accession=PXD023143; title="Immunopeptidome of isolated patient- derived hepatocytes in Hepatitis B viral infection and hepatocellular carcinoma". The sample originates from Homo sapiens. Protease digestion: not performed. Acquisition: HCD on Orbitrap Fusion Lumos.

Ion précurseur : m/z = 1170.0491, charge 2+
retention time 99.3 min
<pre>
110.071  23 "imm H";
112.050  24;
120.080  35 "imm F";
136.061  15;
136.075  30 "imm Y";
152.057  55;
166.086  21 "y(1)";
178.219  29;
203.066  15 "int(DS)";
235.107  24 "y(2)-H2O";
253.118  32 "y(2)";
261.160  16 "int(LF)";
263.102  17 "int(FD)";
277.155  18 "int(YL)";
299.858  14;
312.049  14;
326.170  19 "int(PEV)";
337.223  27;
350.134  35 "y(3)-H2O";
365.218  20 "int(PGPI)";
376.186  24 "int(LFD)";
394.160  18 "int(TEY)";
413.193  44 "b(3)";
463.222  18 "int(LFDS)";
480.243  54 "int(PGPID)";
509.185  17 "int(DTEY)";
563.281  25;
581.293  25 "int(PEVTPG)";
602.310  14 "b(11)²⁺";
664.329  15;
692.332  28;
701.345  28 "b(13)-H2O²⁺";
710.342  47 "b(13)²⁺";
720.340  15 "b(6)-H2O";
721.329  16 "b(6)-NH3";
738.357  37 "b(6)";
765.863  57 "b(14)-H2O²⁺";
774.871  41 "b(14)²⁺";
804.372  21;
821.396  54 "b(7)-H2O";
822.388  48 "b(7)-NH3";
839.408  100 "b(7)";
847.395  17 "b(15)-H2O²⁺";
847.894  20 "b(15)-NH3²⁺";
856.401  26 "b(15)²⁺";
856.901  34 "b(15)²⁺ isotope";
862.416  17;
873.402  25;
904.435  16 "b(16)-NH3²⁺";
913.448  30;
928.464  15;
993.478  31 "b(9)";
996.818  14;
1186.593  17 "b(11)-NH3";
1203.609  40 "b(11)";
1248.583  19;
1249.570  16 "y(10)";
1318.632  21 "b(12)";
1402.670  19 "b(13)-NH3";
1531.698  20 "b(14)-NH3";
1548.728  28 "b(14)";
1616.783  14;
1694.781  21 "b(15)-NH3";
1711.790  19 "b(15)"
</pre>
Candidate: QFHPEVTPGPIDTEYLFDSF (confidence 0.99)
Formula: C110H151N23O34; Explained intensity: 77%; Bond coverage: 12 of 19; Protein's organism: Homo sapiens; Measured neutral mass: 2338.084 Da